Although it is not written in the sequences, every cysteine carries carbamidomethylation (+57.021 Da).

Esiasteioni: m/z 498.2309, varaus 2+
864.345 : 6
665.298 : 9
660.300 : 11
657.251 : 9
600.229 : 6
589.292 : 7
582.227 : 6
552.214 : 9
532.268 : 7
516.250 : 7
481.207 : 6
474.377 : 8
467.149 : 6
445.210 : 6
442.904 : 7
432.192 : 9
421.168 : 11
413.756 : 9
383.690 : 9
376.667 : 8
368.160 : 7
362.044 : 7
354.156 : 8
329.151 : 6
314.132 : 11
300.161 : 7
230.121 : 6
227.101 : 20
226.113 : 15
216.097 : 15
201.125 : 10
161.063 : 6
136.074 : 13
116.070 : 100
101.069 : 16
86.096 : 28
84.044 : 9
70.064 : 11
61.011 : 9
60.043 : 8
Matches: {"IDAYAMSQP": "90%"}
Formula: C43H66N10O15S
Theoretical neutral mass: 994.4430 Da
Mass error: +4.3 ppm
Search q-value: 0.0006
Protein: ABC-type dipeptide/oligopeptide/nickel transport system, substrate binding protein (dppA, I3R7C1)
Neutral mass: 994.447 Da
Peak annotations: {"116.070": "y1", "86.096": "immonium L/I", "227.101": "y2-NH3", "101.069": "immonium Q", "216.097": "int(SQ)", "136.074": "immonium Y", "314.132": "y3-NH3", "70.064": "immonium P", "201.125": "a2", "84.044": "immonium Q-NH3", "665.298": "b6", "300.161": "b3", "516.250": "b5-H2O", "864.345": "y8-H2O", "445.210": "b4-H2O"}

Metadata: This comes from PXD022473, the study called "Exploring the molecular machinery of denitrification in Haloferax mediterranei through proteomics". The analysed material came from Haloferax mediterranei ATCC 33500. Sample conditions: strain: R-4 (ATCC 33500); material: membrane fraction (detergent micelles); genotype: wild type; treatment: anaerobic with 50 mM nitrate (denitrifying); time: 6 days anaerobic incubation; medium: 20% salt water with 0.5% yeast extract; extract: Triton X-100 solubilised membrane proteins; method: reversed-phase peptide LC, positive ESI QTOF, Auto MS/MS. Protease: trypsin. Fragmentation used: CID.